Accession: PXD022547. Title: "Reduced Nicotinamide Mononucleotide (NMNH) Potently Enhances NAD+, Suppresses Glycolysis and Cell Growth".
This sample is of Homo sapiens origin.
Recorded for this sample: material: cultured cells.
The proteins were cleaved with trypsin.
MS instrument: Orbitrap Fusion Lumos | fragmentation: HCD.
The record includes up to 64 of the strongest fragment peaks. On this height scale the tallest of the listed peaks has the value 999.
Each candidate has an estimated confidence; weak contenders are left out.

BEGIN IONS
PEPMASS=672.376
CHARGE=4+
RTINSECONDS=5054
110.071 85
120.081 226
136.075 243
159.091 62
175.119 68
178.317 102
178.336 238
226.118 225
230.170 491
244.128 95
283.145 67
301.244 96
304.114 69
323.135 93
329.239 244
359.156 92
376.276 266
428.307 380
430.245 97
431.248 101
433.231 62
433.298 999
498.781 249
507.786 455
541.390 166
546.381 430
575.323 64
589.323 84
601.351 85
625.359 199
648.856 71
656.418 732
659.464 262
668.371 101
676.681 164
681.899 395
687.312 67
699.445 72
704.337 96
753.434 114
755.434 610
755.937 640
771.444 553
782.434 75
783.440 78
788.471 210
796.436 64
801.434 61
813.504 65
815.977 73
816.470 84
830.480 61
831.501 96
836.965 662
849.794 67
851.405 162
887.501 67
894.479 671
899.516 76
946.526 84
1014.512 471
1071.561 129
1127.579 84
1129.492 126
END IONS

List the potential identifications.
1. VVLDDK[+229.1629]DYFLFRDGDILGK[+229.1629] (secure, 99%)

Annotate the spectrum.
{"y1": 376.276, "y2": 433.298, "y3": 546.381, "y4": 659.464, "y9(2+)": 625.359, "y10(2+)": 681.899, "y11(2+)": 755.434, "y12(2+)": 836.965, "y13(2+)": 894.479, "b7(2+)": 507.786, "b8(2+)": 589.323, "b15(2+)": 1014.512, "b15(3+)": 676.681, "y6-H2O": 813.504, "b7-H2O(2+)": 498.781, "F immonium": 120.081, "Y immonium": 136.075, "tag ion": 230.170, "y11(2+) iso1": 755.937}

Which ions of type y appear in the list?
y1, y2, y3, y4, y9, y10, y11, y12 and y13.

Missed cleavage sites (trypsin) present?
2; cleavage was missed after K6 and R12.

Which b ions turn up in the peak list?
b7, b8 and b15.

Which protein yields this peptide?
10 kDa heat shock protein, mitochondrial (HSPE1, P61604), residues 81 to 99.